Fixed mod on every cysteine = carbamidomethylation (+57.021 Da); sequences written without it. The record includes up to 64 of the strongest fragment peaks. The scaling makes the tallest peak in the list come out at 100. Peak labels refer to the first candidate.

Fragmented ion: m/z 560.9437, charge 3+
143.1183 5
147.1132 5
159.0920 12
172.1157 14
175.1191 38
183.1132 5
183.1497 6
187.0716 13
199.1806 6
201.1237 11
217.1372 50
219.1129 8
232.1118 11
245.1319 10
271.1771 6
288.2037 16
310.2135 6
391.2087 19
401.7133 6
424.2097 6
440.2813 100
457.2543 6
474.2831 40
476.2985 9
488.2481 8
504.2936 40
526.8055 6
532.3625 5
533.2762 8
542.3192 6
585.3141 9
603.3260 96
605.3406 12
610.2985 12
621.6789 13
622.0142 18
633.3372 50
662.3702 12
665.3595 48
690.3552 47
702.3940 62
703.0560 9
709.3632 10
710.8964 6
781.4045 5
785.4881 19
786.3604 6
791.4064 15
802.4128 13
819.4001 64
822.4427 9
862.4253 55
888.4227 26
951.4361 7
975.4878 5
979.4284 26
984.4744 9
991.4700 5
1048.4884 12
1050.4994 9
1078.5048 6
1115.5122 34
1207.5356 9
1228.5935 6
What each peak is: 175.1191 = y1 +R | 288.2037 = y2 +L | 474.2831 = y3 +W | 603.3260 = y4 +E | 702.3940 = y5 +V | 862.4253 = y6 +C | 991.4700 = y7 +E | 1048.4884 = y8 +G | 391.2087 = b3 +RAY | 504.2936 = b4 +L | 633.3372 = b5 +E | 690.3552 = b6 +G | 819.4001 = b7 +E | 979.4284 = b8 +C | 1078.5048 = b9 +V | 1207.5356 = b10 +E | 271.1771 = y2-NH3 | 457.2543 = y3-NH3 | 585.3141 = y4-H2O | 476.2985 = a4 | 605.3406 = a5 | 791.4064 = a7 | 951.4361 = a8 | 1050.4994 = a9 | 187.0716 = EG internal | 159.0920 = imm W
Best candidate: RAYLEGECVEWLR (99%)
Molecular formula: C74H113N21O22S; Theoretical neutral mass: 1679.8090 Da; Error: +0.2 ppm; Matched intensity: 56%; Backbone bonds with an ion: 10 of 12; Species: Homo sapiens; Order not fixed by the main ion series: R1-Y3

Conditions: The sample originates from Homo sapiens. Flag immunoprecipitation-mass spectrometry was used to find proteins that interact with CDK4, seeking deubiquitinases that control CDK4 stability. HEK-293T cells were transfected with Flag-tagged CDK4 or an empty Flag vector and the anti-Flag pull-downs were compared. Conditions of this sample: strain: HEK-293T; material: cells; genotype: Flag empty vector; treatment: anti-Flag immunoprecipitation; time: 48 h after transfection; extract: Flag M2-agarose pull-down, SDS-PAGE. The protease used was trypsin. Instrument: Orbitrap Fusion Lumos; fragmentation: HCD.